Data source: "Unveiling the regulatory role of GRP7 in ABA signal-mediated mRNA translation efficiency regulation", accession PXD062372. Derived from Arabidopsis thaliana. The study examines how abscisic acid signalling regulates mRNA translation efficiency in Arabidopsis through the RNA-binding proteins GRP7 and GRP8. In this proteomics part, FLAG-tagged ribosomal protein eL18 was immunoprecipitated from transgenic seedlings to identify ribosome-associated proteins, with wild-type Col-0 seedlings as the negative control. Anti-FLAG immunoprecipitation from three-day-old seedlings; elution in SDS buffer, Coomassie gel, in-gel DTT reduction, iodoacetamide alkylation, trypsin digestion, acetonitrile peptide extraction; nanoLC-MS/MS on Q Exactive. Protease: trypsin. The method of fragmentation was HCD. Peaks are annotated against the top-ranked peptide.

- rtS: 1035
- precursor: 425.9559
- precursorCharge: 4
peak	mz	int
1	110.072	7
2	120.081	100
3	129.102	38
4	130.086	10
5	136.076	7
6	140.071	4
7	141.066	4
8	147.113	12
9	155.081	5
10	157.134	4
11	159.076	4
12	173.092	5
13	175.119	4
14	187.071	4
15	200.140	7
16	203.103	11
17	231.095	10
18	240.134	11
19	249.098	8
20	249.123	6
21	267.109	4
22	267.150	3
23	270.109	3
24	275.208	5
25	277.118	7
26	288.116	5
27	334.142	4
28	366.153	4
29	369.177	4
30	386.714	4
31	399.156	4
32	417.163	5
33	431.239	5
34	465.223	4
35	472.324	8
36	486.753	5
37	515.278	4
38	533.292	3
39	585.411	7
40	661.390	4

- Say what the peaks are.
  - y1 +K, 147.113
- y2 +K, 275.208
- y4 +EE, 533.292
- y4(2+), 267.150
- y5 +K, 661.390
- y7(2+) +AE, 431.239
- b2 +TE, 231.095
- b3 +G, 288.116
- b4 +E, 417.163
- y1-H2O, 129.102
- y1-NH3, 130.086
- y4-H2O, 515.278
- y6-H2O(2+), 386.714
- y8-H2O(2+), 486.753
- b3-H2O, 270.109
- b4-H2O, 399.156
- a2, 203.103
- internal EG-CO, 159.076
- internal EG, 187.071
- internal EF-CO, 249.123
- internal EF, 277.118
- internal GEF, 334.142
- imm(F), 120.081

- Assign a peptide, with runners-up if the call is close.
  TEGEFFEAEKEEKK
How sure: 99%

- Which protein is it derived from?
  Large ribosomal subunit protein eL6z (RPL6A, Q9FZ76), residues 172 to 185 (shared; other genes: 8).